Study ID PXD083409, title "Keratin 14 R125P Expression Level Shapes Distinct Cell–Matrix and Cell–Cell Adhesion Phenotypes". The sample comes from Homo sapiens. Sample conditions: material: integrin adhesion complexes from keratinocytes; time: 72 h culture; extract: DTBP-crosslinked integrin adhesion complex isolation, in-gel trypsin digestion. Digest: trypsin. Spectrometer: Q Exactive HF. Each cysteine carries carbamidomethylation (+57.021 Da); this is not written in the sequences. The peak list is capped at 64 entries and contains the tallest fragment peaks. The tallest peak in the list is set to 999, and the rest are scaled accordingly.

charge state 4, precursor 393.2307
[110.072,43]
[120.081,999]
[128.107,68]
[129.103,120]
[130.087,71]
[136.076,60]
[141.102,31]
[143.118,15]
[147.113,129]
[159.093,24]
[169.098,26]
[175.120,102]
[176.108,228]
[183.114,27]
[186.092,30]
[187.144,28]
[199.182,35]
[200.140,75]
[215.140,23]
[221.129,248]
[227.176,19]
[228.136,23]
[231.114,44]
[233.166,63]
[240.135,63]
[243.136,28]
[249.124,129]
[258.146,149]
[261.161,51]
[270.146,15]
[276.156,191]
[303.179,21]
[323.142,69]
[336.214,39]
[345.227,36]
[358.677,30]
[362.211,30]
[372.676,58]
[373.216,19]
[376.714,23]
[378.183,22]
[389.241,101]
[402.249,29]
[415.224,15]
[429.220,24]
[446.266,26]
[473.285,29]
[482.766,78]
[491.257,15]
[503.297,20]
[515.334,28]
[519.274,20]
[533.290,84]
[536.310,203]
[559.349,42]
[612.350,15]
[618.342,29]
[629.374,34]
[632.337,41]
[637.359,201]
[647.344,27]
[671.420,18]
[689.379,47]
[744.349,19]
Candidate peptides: {"QKVENLLLEAEKR": "probable, 90%"}
PTMs: none
Molecular formula: C68H120N20O22
Monoisotopic mass: 1568.8886 Da
Error: +3.2 ppm
Matched intensity: 7%
Bonds covered: 5 of 12
Taxon: Homo sapiens
Neutral mass: 1568.894 Da
Peak assignments:
[110.072,43] = ?
[120.081,999] = ?
[128.107,68] = ?
[129.103,120] = ?
[130.087,71] = ?
[136.076,60] = ?
[141.102,31] = ?
[143.118,15] = ?
[147.113,129] = ?
[159.093,24] = ?
[169.098,26] = ?
[175.120,102] = y1
[176.108,228] = ?
[183.114,27] = ?
[186.092,30] = ?
[187.144,28] = ?
[199.182,35] = ?
[200.140,75] = ?
[215.140,23] = ?
[221.129,248] = ?
[227.176,19] = ?
[228.136,23] = ?
[231.114,44] = ?
[233.166,63] = ?
[240.135,63] = b2-NH3
[243.136,28] = b4++
[249.124,129] = ?
[258.146,149] = ?
[261.161,51] = ?
[270.146,15] = ?
[276.156,191] = ?
[303.179,21] = ?
[323.142,69] = ?
[336.214,39] = ?
[345.227,36] = ?
[358.677,30] = ?
[362.211,30] = ?
[372.676,58] = ?
[373.216,19] = y6++
[376.714,23] = ?
[378.183,22] = ?
[389.241,101] = ?
[402.249,29] = ?
[415.224,15] = y3-NH3
[429.220,24] = ?
[446.266,26] = ?
[473.285,29] = ?
[482.766,78] = ?
[491.257,15] = ?
[503.297,20] = y4
[515.334,28] = ?
[519.274,20] = ?
[533.290,84] = ?
[536.310,203] = ?
[559.349,42] = ?
[612.350,15] = ?
[618.342,29] = ?
[629.374,34] = ?
[632.337,41] = y5
[637.359,201] = ?
[647.344,27] = ?
[671.420,18] = ?
[689.379,47] = b12-H2O++
[744.349,19] = ?